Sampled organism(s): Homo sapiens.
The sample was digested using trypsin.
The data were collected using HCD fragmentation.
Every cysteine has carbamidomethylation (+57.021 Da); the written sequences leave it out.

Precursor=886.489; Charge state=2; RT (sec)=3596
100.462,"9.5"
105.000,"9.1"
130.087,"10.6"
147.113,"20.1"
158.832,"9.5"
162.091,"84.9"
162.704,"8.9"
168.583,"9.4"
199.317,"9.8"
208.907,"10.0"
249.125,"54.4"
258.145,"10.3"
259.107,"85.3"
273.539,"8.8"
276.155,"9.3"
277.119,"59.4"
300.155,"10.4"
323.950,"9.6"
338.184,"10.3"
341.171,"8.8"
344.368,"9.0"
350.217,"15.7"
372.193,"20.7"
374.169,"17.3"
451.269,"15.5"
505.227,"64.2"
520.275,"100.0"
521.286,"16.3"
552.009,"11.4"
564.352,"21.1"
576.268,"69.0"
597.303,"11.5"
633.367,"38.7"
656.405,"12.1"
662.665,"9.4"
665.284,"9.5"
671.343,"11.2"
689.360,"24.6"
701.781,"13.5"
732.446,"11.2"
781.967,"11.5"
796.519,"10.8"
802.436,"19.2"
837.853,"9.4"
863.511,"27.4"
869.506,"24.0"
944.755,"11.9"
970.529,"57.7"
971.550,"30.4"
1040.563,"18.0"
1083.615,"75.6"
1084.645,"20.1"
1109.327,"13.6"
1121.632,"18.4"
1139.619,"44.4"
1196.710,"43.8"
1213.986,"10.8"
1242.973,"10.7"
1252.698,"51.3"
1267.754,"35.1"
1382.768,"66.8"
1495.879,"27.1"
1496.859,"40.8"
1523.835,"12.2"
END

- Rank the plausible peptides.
  (+42.01)-FSLDALITHVLPFEK (high, 99%)

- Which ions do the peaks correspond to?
  130.09 is y1-NH3, 147.11 is y1, 162.09 is a1, 249.13 is a2, 258.15 is y2-H2O, 259.11 is b2-H2O, 276.16 is y2, 277.12 is b2, 300.16 is int(LDA), 338.18 is int(THV), 350.22 is int(HVL), 372.19 is b3-H2O, 374.17 is int(PFE), 451.27 is int(ITHV), 505.23 is b4, 520.28 is y4, 576.27 is b5, 633.37 is y5, 671.34 is b6-H2O, 689.36 is b6, 802.44 is b7, 970.53 is y8, 1083.62 is y9, 1139.62 is b10, 1196.71 is y10, 1252.70 is b11, 1267.75 is y11, 1382.77 is y12, 1495.88 is y13

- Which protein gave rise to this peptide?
  Alcohol dehydrogenase 1A (ADH1A, P07327), residues 341 to 355; number of other genes with the same peptide: 1.

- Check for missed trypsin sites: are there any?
  No.